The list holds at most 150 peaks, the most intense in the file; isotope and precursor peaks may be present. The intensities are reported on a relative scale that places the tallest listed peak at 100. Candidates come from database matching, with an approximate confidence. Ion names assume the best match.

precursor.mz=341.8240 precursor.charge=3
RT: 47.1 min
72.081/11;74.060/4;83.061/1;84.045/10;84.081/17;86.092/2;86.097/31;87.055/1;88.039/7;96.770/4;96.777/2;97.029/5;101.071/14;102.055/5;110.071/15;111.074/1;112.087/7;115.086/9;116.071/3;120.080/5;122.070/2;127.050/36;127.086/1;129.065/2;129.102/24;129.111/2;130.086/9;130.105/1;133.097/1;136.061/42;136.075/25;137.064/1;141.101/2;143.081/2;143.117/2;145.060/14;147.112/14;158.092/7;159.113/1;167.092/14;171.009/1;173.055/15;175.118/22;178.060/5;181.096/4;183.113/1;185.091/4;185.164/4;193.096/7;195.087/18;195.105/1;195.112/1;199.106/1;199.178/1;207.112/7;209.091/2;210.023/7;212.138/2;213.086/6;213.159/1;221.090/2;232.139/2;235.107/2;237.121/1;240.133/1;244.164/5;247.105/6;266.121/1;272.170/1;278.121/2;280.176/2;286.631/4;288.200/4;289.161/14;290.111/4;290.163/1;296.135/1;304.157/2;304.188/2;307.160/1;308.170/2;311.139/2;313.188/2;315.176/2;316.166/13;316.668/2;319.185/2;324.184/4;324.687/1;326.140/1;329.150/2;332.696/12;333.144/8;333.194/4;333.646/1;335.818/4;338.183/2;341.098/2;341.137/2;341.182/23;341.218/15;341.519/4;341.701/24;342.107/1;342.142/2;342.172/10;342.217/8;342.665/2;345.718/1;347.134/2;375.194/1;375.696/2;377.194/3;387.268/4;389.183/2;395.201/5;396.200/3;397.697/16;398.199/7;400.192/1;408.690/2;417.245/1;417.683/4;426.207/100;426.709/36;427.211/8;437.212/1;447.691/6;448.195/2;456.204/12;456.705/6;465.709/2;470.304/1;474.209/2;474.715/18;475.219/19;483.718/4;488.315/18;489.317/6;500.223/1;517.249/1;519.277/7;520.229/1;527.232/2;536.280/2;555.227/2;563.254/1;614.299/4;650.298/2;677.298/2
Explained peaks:
y8++	426.207
y8++ iso1	426.709
imm Y	136.075
y1	175.118
y5	475.219
y9-H2O++	474.715
y7++	397.697
b2	173.055
a2	145.060
y3	289.161
y6++	316.166
imm E-H2O	84.045
y8++ iso2	427.211
y7++ iso1	398.199
imm D	88.039
y1-NH3	158.092
imm R-NH3	112.087
imm E	102.055
y9++	483.718
parent-H2O+++	335.818
y6-NH3	614.299
int. GYR	377.194
imm R	129.111
y7-NH3++	389.183
y6++ iso1	316.668
y2	232.139
y6-H2O++	307.160
y3 iso1	290.163
b5-H2O++	266.121
y4-H2O	400.192
Likeliest peptide: GDGYRGEGGR (prob. 99%)
Mods: none
Calculated monoisotopic mass: 1022.4530 Da
Mass error: -2.7 ppm
Explained intensity: 37%
Precursor neutral mass: 1022.450 Da

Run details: Conditions of this sample: organism: Synechococcus; treatment: cyanophage infection. The protease used was trypsin. Mass spectrometer Q Exactive, fragmentation HCD.